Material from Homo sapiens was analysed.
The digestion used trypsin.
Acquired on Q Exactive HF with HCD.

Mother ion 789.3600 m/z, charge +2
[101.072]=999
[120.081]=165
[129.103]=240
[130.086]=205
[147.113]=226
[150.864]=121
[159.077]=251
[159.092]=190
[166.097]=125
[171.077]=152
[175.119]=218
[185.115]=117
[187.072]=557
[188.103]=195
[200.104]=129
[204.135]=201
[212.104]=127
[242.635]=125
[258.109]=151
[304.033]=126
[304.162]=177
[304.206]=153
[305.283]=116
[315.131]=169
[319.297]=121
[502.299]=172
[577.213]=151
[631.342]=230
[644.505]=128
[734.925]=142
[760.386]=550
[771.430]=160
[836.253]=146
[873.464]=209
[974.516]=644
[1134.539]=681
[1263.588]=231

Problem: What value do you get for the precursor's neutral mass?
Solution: From (m/z − 1.00728) × 2 we get 1576.705 Da.

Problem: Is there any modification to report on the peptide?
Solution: Yes. Mods: carbamidomethylation on C5.

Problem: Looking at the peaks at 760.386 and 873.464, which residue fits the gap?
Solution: A difference of 113.078 is observed; it matches leucine or isoleucine (L/I), residue mass 113.084.

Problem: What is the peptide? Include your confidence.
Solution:
1) DAQEC[Carbamidomethyl]TLEEVVER (secure)

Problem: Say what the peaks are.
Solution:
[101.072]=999 imm. Q
[120.081]=165 ?
[129.103]=240 ?
[130.086]=205 ?
[147.113]=226 ?
[150.864]=121 ?
[159.077]=251 a2
[159.092]=190 ?
[166.097]=125 ?
[171.077]=152 ?
[175.119]=218 y1
[185.115]=117 ?
[187.072]=557 b2
[188.103]=195 ?
[200.104]=129 int AQ
[204.135]=201 ?
[212.104]=127 ?
[242.635]=125 ?
[258.109]=151 int QE
[304.033]=126 ?
[304.162]=177 y2
[304.206]=153 ?
[305.283]=116 ?
[315.131]=169 b3
[319.297]=121 ?
[502.299]=172 y4
[577.213]=151 ?
[631.342]=230 y5
[644.505]=128 ?
[734.925]=142 ?
[760.386]=550 y6
[771.430]=160 ?
[836.253]=146 ?
[873.464]=209 y7
[974.516]=644 y8
[1134.539]=681 y9
[1263.588]=231 y10

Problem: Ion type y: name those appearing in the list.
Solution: y1, y2, y4, y5, y6, y7, y8, y9 and y10.